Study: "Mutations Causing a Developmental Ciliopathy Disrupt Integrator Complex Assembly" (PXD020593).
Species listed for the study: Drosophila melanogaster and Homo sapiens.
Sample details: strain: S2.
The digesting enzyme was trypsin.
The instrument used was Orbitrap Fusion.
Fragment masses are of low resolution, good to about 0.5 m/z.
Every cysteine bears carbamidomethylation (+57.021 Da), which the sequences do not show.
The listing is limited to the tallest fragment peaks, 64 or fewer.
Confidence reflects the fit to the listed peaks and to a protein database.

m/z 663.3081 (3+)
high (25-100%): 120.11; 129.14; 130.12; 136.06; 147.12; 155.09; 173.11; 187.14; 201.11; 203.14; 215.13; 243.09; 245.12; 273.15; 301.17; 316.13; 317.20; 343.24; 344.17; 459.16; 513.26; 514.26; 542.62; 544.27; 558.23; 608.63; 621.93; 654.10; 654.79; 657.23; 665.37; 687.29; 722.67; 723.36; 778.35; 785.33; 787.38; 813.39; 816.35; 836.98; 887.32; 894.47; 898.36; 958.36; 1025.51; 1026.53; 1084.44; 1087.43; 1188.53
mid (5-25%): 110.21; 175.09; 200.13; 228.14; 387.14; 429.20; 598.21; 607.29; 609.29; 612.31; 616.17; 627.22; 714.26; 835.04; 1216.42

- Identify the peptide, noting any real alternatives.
  AEDVEDIEEAAEESKPAR (firm)

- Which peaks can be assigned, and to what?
  173.11 a(2) | 175.09 y(1) | 201.11 b(2) | 228.14 y(2)-H2O | 316.13 b(3) | 343.24 y(3) | 387.14 a(4) or b(7) 2+ | 544.27 b(5) or y(10) 2+ | 608.63 y(11) 2+ | 665.37 y(12) 2+ | 687.29 y(6) | 722.67 y(13) 2+ | 778.35 y(14)-H2O 2+ | 787.38 y(14) 2+ | 816.35 y(7) | 836.98 y(15) 2+ | 887.32 y(8) | 894.47 y(16) 2+ | 1087.43 y(10)

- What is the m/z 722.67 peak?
  You are looking at y(13) 2+ at m/z 722.67, which corresponds to the last 13 residues (DIEEAAEESKPAR), charge 2+.

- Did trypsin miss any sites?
  No, none.

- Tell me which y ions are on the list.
  y1, y3, y6, y7, y8, y10, y11, y12, y13, y14, y15 and y16.

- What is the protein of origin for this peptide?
  Recombination repair protein 1 (Rrp1, P27864, Drosophila melanogaster), residues 358 to 375.